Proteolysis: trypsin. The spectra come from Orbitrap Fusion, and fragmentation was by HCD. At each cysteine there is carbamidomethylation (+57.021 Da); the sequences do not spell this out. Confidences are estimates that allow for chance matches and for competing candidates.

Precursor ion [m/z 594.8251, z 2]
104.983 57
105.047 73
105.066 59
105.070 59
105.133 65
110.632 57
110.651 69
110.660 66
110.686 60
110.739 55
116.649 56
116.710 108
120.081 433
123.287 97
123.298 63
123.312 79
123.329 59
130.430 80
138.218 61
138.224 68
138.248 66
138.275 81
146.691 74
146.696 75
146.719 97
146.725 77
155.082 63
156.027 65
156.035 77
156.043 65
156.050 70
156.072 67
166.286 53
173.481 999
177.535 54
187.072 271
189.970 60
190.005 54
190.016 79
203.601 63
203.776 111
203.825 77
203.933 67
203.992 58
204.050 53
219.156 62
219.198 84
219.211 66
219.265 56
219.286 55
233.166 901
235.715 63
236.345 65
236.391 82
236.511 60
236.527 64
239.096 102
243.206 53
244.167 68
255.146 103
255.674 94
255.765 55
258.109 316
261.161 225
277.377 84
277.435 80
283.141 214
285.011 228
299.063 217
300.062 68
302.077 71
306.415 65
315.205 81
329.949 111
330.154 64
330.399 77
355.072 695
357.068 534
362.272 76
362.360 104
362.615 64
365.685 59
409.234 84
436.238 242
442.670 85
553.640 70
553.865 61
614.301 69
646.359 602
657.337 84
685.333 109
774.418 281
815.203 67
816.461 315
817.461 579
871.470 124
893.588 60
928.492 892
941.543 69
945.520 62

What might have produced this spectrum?
FIGPGAPAYAPK [confident]

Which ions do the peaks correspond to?
a2	233.166
y10	928.492
y6	646.359
imm. F	120.081
y8	774.418
y9++	436.238
b2	261.161
GPGA internal	283.141
y9	871.470
y3	315.205
y2	244.167

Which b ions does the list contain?
b2.

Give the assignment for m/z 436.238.
That peak, m/z 436.238, is y9++: the last 9 residues (PGAPAYAPK), charge 2+.

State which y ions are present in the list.
y2, y3, y6, y8, y9 and y10.

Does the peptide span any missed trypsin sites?
None.